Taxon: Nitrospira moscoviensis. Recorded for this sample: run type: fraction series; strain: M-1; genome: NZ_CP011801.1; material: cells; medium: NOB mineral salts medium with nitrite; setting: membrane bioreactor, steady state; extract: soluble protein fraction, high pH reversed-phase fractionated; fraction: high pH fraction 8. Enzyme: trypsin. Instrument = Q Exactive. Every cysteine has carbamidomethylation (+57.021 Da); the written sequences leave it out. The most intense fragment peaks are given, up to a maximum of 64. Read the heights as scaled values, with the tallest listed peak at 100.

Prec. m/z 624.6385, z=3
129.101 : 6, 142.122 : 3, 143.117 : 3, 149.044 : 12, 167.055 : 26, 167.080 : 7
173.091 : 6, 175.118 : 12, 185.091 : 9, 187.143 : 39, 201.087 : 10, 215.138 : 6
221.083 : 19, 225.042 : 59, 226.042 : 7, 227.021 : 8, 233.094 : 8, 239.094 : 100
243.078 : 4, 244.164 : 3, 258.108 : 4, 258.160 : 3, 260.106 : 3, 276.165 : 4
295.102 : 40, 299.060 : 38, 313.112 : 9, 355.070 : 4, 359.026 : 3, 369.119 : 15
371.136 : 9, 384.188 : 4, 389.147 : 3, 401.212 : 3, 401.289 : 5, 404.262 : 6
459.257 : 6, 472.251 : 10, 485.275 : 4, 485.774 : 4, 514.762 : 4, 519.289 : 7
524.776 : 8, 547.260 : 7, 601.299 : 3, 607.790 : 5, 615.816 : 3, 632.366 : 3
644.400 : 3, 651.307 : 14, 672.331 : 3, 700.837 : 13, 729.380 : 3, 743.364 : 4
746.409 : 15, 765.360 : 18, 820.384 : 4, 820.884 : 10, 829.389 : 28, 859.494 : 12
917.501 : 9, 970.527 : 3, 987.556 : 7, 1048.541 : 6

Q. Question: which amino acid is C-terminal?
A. Arginine (R).

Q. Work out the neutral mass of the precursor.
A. 1870.894 Da; that is (m/z − 1.00728) times 3.

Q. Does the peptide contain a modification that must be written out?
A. No, there is none to report.

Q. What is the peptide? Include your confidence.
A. TIQEVSGEREAAEAPER (99%)

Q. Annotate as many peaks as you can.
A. y_1 at 175.118, a_2 at 187.143, b_2 at 215.138, y_3-NH3 at 384.188, y_3 at 401.212, y_4 at 472.251, y_9²⁺ at 514.762, y_5 at 601.299, y_11²⁺ at 607.790, y_12²⁺ at 651.307, y_6 at 672.331, b_13²⁺ at 700.837, y_7 at 743.364, y_14²⁺ at 765.360, y_15-H2O²⁺ at 820.384, y_15-NH3²⁺ at 820.884, y_15²⁺ at 829.389